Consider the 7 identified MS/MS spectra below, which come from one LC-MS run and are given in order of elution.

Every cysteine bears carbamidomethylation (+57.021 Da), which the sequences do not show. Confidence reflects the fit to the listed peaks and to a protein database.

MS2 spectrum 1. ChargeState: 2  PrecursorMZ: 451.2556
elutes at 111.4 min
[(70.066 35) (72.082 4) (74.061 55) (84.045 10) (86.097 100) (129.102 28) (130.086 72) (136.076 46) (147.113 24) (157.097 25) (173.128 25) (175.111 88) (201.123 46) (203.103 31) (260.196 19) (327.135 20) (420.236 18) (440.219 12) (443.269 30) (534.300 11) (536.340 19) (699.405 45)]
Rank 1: TTYYLIK
Match probability: 0.85
Runners-up: TTYYIIK (0.10)
I/L variants: identical fragment masses.
Peak annotations (first sequence): a_1 74.061; immonium L/I 86.097; y_1-H2O 129.102; y_1-NH3 130.086; immonium Y 136.076; y_1 147.113; b_2 203.103; y_2 260.196; internal YY 327.135; internal YYL 440.219; y_4 536.340; y_5 699.405

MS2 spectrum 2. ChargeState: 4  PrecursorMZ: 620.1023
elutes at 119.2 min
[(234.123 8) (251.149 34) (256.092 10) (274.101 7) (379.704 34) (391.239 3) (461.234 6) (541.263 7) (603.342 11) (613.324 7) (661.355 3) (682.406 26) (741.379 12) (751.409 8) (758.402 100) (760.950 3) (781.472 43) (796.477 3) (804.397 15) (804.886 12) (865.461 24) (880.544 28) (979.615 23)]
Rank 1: LLRPAMVVVSKAPSAAQPSINEKA
Match probability: 0.90
Runners-up: none in contention
Peak annotations: y_7 2+ 379.704; b_7 2+ 391.239; y_4 461.234; internal PSINE 541.263; y_6 661.355; b_6 682.406; y_7-NH3 741.379; y_7 758.402; b_15 2+ 760.950; b_7 781.472; b_16 2+ 796.477; b_8 880.544; b_9 979.615

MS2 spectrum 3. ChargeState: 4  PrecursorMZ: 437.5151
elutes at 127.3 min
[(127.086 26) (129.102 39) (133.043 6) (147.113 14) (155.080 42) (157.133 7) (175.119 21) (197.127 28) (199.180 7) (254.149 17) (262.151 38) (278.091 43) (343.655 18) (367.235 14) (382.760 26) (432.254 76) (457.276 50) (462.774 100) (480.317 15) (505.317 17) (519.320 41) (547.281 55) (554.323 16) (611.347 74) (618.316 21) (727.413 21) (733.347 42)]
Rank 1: KIRGPVLCLVGPPGVGK
Match probability: 0.90
Runners-up: none in contention
Peak annotations: y_1-H2O 129.102; immonium C(cam) 133.043; y_1 147.113; internal GPV 254.149; internal GPVL 367.235; b_7 2+ 382.760; y_5 457.276; b_8 2+ 462.774; b_9 2+ 519.320; y_6 554.323; y_7 611.347

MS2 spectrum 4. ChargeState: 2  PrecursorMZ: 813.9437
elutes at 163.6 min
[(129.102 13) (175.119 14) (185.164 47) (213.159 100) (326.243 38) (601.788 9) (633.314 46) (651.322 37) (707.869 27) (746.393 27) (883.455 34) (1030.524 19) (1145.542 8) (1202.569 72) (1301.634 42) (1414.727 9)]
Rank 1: VLIVGDFHIAQCVR
Match probability: 0.99
Runners-up: none in contention
Peak annotations: y_1 175.119; a_2 185.164; b_2 213.159; b_3 326.243; y_10 2+ 601.788; y_5 633.314; y_11 2+ 651.322; y_12 2+ 707.869; y_6 746.393; y_7 883.455; y_8 1030.524; y_9 1145.542; y_10 1202.569; y_11 1301.634; y_12 1414.727

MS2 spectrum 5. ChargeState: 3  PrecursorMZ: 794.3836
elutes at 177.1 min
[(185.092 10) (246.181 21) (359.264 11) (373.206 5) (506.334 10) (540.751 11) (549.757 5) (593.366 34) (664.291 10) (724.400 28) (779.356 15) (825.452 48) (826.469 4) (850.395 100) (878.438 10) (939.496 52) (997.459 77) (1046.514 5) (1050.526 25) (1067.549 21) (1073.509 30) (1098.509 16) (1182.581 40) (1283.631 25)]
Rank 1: YGIKDSDAFTTDQNTMSFLVK
Match probability: 0.99
Runners-up: none in contention
Peak annotations: y_2 246.181; y_3 359.264; y_4 506.334; b_10-H2O 2+ 540.751; b_10 2+ 549.757; y_5 593.366; y_6 724.400; b_7 779.356; y_7 825.452; b_8 850.395; y_8 939.496; b_9 997.459; y_9-NH3 1050.526; y_9 1067.549; b_10 1098.509; y_10 1182.581; y_11 1283.631

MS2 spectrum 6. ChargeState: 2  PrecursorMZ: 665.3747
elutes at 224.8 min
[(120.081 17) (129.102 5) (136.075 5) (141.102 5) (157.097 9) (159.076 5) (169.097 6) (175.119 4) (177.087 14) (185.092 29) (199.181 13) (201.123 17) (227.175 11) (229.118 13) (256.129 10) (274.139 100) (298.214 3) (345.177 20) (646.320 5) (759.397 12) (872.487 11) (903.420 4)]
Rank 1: LLAAFDQLIAPSA
Match probability: 0.99
Runners-up: none in contention
Peak annotations: immonium F 120.081; internal AP-CO 141.102; internal PS-CO 157.097; y_2-H2O 159.076; internal AP 169.097; y_2 177.087; internal PS 185.092; a_2 199.181; b_2 227.175; y_3-H2O 256.129; y_3 274.139; b_3 298.214; y_4 345.177; b_7 759.397; b_8 872.487

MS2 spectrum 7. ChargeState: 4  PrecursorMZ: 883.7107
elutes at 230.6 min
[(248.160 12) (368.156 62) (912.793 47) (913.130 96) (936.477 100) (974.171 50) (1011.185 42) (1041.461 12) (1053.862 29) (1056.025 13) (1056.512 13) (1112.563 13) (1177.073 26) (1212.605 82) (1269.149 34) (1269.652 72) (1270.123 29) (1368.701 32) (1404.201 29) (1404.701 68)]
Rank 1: LLEQQLAAQLAELEALKNDSALKQEMEFETK
Match probability: 0.90
Runners-up: none in contention
Peak annotations: y_2 248.160; y_24 3+ 912.793; y_24 3+ isotope 913.130; y_25 3+ 936.477; y_26 3+ 974.171; y_8 1041.461; y_18 2+ 1056.025; y_19 2+ 1112.563; y_20 2+ 1177.073; y_21 2+ 1212.605; y_22 2+ 1269.149; y_22 2+ isotope 1269.652; y_24 2+ 1368.701; y_25 2+ 1404.201; y_25 2+ isotope 1404.701

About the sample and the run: Source species: Pseudomonas putida KT2440. The sample: strain: PaW85 (KT2440 isogenic); material: whole cells; genotype: truA deletion; medium: M9 glucose + casamino acids; time: mid-log phase. The peptides result from digestion with trypsin. The mass spectrometer was LTQ Orbitrap XL.